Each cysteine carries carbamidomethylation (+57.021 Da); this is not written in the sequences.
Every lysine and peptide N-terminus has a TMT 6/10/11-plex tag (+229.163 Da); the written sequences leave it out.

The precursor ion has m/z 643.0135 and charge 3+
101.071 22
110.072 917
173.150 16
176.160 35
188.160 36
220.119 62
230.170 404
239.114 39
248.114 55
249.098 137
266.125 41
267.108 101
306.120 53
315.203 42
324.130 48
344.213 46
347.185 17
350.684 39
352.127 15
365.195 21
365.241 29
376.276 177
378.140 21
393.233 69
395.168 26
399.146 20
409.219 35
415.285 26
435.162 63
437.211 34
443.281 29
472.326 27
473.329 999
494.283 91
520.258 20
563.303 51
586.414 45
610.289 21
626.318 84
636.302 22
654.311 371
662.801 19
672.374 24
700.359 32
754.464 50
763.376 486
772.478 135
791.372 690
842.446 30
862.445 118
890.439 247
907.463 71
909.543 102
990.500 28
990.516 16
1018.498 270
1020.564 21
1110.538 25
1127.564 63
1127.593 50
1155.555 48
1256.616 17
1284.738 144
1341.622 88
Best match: YTCHVQHEGLPK (very strong)
Modifications: only the fixed ones
Formula: C80[13C]8H137N21[15N]2O23S
Mass error: -0.0 ppm
Intensity explained: 85%
Cleavages seen: 10 of 11
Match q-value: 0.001
Residues the ladder does not order: E8-G9
Labelled peaks:
  473.329 y_2
  110.072 Imm-H
  791.372 b_4
  763.376 a_4
  230.170 cleaved tag
  654.311 b_3
  1018.498 b_6
  890.439 b_5
  376.276 y_1
  249.098 HE-H2O internal
  772.478 y_5
  862.445 a_5
  909.543 y_6
  267.108 HE internal
  494.283 b_2
  1341.622 b_9
  626.318 a_3
  393.233 b_1
  1127.564 a_7
  306.120 HEG-H2O internal
  754.464 y_5-H2O
  1155.555 b_7
  324.130 HEG internal
  586.414 y_3
  266.125 QH internal
  239.114 HE-CO internal
  365.241 a_1
  990.500 a_6
  395.168 QHE internal
  101.071 Imm-Q
  636.302 b_3-H2O
  1020.564 y_7-NH3
  365.195 HVQ internal
  399.146 TCH internal
  662.801 b_9-NH3²⁺

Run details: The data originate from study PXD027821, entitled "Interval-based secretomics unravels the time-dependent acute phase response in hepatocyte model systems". organism=Homo sapiens. The sample: material: secretome (cell culture supernatant). Proteolysis: trypsin. Instrument for these spectra: Q Exactive.